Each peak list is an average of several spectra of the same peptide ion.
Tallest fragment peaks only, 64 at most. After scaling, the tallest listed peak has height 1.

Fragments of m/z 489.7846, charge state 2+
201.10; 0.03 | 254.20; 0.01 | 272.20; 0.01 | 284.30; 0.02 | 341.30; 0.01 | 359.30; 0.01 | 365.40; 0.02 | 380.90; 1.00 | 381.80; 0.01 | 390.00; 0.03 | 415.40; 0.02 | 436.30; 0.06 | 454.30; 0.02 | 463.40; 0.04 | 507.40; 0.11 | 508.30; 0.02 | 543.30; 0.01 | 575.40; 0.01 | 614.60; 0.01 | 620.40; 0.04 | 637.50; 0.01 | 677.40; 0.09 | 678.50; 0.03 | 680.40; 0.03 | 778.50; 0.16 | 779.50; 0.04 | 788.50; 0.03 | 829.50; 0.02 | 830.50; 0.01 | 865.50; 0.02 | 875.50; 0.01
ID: LSTGIAAFAK
Assignment confidence: 99%
Competing matches: -
Modifications: none
Elemental formula: C45H75N11O13
Calculated mass: 977.5546 Da
Taxon: Schizosaccharomyces pombe
Residues the ladder does not order: A7-K10
Identified fragments: 380.90 y8-H2O++, 778.50 y8, 507.40 y5, 677.40 y7, 436.30 y4, 779.50 y8 M+1, 620.40 y6, 390.00 y8++, 678.50 y7 M+1, 865.50 y9, 508.30 y5 M+1, 543.30 b6

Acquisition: Sample source (organism): Schizosaccharomyces pombe. The peptide ions were fragmented by CID. Low-resolution MS/MS; allow 0.5 m/z on fragment masses.